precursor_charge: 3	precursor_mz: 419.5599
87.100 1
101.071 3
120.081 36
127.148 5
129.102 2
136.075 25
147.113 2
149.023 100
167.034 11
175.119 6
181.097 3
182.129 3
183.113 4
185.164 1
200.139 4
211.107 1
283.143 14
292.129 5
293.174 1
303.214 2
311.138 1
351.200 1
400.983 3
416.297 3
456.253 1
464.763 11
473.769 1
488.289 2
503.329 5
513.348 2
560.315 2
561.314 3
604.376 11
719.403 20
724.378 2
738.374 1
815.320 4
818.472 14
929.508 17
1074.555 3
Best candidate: FYQVDTSLKR
Match confidence: 0.99
Modified residues: none; Chemical formula: C57H89N15O17; Bond coverage: 8 of 9; Source protein: histidine kinase (NVIE_026350, A0A060HK76); Position in protein: 727-736; Organism: Nitrososphaera viennensis; Precursor neutral mass: 1255.658 Da; Residues whose order the peaks leave open: F1-Y2
Identified fragments: immonium F = 120.08, immonium Y = 136.08, y_6 = 719.40, y_8-NH3 = 929.51, y_7 = 818.47, a_2 = 283.14, y_5 = 604.38, y_8-H2O^2 = 464.76, y_1 = 175.12, y_4 = 503.33, internal-YQ = 292.13, y_3-NH3^2 = 200.14, y_3 = 416.30, immonium Q = 101.07, y_2 = 303.21, y_6-H2O^2 = 351.20, b_2 = 311.14, y_8^2 = 473.77

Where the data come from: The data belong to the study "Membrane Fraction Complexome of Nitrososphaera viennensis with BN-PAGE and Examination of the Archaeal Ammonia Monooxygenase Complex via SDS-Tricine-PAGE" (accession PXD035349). Taxon: Nitrososphaera viennensis EN76. Recorded for this sample: strain: EN76; material: membrane fraction; medium: freshwater medium with ammonium chloride and pyruvate; setting: continuous bioreactor culture; extract: n-dodecyl-beta-D-maltoside solubilised membrane proteins, gel bands. The digest was prepared with trypsin. Measured on Q Exactive HF. Processing: isotope clusters collapsed and converted to charge 1; other peaks left as measured.